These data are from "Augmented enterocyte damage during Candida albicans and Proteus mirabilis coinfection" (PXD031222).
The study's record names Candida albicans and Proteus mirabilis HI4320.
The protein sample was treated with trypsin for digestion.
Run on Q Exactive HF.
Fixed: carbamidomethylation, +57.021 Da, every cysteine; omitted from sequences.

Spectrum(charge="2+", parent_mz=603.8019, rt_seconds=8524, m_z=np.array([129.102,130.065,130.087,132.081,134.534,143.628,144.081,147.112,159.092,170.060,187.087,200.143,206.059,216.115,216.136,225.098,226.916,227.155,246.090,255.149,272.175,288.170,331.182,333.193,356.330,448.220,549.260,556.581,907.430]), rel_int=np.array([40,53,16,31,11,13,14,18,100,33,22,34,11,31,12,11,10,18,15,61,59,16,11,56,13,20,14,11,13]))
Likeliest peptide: WLGGMLTN(deam)WK - confident
Mods: deamidation on N8; Monoisotopic mass: 1205.5903 Da; Bond coverage: 5 of 9; Source protein: Small ribosomal subunit protein uS2 (rpsB, B4F2D3); Protein positions: 96-105; Neutral mass: 1205.589 Da; Order not shown by the fragments: W1-L2, G3-L6
Ions assigned: y1-H2O (129.102), y1-NH3 (130.087), y1 (147.112), immonium W (159.092), int(GGM) (246.090), a2 (272.175), y2 (333.193), y3 (448.220), y4 (549.260), y8 (907.430)